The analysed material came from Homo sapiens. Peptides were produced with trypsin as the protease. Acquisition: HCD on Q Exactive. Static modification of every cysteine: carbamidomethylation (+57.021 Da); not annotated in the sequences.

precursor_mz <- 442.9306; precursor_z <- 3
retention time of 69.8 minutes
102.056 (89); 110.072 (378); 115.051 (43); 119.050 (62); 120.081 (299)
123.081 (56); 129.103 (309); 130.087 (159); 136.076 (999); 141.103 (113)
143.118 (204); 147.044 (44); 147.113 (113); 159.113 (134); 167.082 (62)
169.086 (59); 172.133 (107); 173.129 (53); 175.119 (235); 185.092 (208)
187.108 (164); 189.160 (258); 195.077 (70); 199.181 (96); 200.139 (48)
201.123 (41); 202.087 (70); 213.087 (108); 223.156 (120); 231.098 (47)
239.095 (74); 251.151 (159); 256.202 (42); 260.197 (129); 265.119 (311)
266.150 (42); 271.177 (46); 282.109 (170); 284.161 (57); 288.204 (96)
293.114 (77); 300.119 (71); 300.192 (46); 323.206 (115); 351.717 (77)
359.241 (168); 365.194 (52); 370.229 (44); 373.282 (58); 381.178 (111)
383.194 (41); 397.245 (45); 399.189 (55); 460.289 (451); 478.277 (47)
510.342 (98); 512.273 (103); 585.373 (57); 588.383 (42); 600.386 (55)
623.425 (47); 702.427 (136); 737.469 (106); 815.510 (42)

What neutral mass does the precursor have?
Subtract 1.00728 from the m/z and multiply the result by 3: 1325.770 Da.

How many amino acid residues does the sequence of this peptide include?
Residues: 11.

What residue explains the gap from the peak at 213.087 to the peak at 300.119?
The step is 87.032; serine (S) has residue mass 87.032 and matches it.

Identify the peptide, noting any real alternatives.
DPSVLIK[GG]TAIR, 99%

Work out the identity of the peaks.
[(175.119, "y1"), (288.204, "y2"), (359.241, "y3"), (460.289, "y4"), (702.427, "y5"), (351.717, "y5²⁺"), (815.510, "y6"), (213.087, "b2"), (300.119, "b3"), (399.189, "b4"), (512.273, "b5"), (271.177, "y2-NH3"), (195.077, "b2-H2O"), (282.109, "b3-H2O"), (381.178, "b4-H2O"), (185.092, "a2"), (266.150, "PSV-H2O internal"), (284.161, "PSV internal"), (300.192, "SVL internal"), (397.245, "PSVL internal")]